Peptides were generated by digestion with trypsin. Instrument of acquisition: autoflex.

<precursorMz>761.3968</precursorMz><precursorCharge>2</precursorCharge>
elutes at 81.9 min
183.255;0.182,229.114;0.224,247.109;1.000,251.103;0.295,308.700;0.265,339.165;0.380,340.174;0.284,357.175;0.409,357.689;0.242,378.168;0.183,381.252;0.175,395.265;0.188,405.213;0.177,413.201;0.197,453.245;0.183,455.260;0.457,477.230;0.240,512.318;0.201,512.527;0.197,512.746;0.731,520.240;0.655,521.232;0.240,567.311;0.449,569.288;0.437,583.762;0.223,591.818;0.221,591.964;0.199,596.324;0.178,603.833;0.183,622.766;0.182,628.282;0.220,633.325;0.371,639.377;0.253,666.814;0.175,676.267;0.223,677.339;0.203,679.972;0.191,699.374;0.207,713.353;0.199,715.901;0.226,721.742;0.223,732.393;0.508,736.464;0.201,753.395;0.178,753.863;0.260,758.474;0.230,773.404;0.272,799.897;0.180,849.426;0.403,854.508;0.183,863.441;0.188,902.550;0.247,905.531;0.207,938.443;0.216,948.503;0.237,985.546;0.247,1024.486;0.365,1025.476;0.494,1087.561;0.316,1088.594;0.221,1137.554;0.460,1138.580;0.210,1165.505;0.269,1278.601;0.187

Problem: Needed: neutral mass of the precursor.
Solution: Computed: 1520.779 Da. Method: (m/z − 1.00728) × 2.

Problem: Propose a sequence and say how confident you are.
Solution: EVQYIVLQNIATM - fairly high / VEQYIVLQNIATM - very low
Two adjacent residues could be the other way round.

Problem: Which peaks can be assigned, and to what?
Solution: b4 at 520.240, b6 at 732.393, internal-VLQN at 455.260, b3 at 357.175, b3-H2O at 339.165, b5 at 633.325, b9 at 1087.561, y2 at 251.103, y9-NH3 at 985.546, b2 at 229.114, y6 at 677.339, internal-QYI at 405.213

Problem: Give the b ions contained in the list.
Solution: b2, b3, b4, b5, b6 and b9.

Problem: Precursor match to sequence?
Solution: Theoretical m/z = 761.4027, thus error = -7.8 ppm.

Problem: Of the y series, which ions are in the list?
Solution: y2 and y6.

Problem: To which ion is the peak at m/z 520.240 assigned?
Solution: At m/z 520.240: b4, corresponding to the first 4 residues (EVQY), charge 1+.